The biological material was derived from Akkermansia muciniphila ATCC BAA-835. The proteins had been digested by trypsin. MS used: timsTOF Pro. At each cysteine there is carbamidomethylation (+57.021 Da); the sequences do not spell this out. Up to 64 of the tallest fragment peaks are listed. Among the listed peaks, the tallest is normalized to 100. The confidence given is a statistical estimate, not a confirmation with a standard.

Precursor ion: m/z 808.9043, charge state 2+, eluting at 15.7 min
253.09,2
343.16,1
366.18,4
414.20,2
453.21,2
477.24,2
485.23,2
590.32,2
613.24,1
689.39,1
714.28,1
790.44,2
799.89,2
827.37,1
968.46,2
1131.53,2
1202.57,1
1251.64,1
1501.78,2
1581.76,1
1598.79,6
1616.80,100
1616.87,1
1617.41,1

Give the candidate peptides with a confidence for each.
DHLSCTLTVISNTR
Est. probability: 99%

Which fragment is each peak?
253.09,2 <b2>
343.16,1 <n/a>
366.18,4 <b3>
414.20,2 <b7^2>
453.21,2 <b4>
477.24,2 <y4>
485.23,2 <n/a>
590.32,2 <y5>
613.24,1 <b5>
689.39,1 <y6>
714.28,1 <b6>
790.44,2 <y7>
799.89,2 <p-18^2>
827.37,1 <b7>
968.46,2 <n/a>
1131.53,2 <n/a>
1202.57,1 <n/a>
1251.64,1 <y11>
1501.78,2 <y13>
1581.76,1 <n/a>
1598.79,6 <n/a>
1616.80,100 <p>
1616.87,1 <n/a>
1617.41,1 <n/a>
Likely co-fragmented peptide: EAAAAAYNTFSSAVDK, 2+, precursor 808.38. Ions: b4 343.16, b6 485.23, y9 968.46, y10 1131.53, y11 1202.57